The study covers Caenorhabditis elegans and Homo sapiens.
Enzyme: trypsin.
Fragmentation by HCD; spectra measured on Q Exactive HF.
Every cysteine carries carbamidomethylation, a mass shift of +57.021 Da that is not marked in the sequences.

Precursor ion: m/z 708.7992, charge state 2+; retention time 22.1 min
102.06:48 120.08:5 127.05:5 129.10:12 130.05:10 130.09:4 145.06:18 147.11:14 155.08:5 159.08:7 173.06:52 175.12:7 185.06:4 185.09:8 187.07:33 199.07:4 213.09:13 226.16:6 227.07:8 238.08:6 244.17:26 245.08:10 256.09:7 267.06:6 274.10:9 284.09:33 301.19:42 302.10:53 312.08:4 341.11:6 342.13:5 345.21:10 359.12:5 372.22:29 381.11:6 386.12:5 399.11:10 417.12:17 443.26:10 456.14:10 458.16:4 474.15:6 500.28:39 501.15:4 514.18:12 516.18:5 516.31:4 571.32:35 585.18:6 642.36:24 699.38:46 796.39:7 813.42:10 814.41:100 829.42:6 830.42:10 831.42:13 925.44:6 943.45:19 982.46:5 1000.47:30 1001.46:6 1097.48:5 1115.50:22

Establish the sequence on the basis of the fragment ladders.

Neutral precursor mass: 1415.584 Da, from m/z 708.7992 at charge 2+.

y-ion ladder, read starting at the C-terminus, from H2O plus a proton (19.018):
y1 147.11: +128.09 = K
y2 244.17: +97.06 = P
y3 301.19: +57.02 = G
y4 372.22: +71.03 = A
y5 443.26: +71.04 = A
y6 500.28: +57.02 = G
y7 571.32: +71.04 = A
y8 642.36: +71.04 = A
y9 699.38: +57.02 = G
y10 814.41: +115.03 = a mass that would fit D
y11 943.45: +129.04 = E
y12 1000.47: +57.02 = G
y13 1115.50: +115.03 = D
MH+ minus the last y ion: 301.09 = a gap, perhaps D + W

b series, read from the N-terminus, beginning at a proton (1.007):
b2 173.06: +172.05 = a gap, perhaps D + G
b3 302.10: +129.04 = E
b4 417.12: +115.02 = D
b5 474.15: +57.03 = G

From these steps alone: <gap 172.05>EDGE<gap 115.03>GAAGAAGPK.

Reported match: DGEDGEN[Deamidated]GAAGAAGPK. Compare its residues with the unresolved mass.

DG weighs 172.048, for the gap of 172.05.
N[Deamidated] weighs 115.027, for the gap of 115.03.
Its calculated mass is 1415.580 Da, and the precursor gives 1415.584.

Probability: 99%
Ion assignments: 102.06 (immonium E), 129.10 (y1-H2O), 130.09 (y1-NH3), 145.06 (a2), 147.11 (y1), 155.08 (int. GP), 159.08 (int. GE-CO), 173.06 (b2), 187.07 (int. GE), 226.16 (y2-H2O), 227.07 (int. ED-H2O), 244.17 (y2), 245.08 (int. ED), 274.10 (a3), 284.09 (b3-H2O), 301.19 (y3), 302.10 (b3), 359.12 (int. GEDG), 372.22 (y4), 399.11 (b4-H2O), 417.12 (b4), 443.26 (y5), 456.14 (b5-H2O), 474.15 (b5), 500.28 (y6), 571.32 (y7), 585.18 (b6-H2O), 642.36 (y8), 699.38 (y9), 814.41 (y10), 925.44 (y11-H2O), 943.45 (y11), 982.46 (y12-H2O), 1000.47 (y12), 1097.48 (y13-H2O), 1115.50 (y13)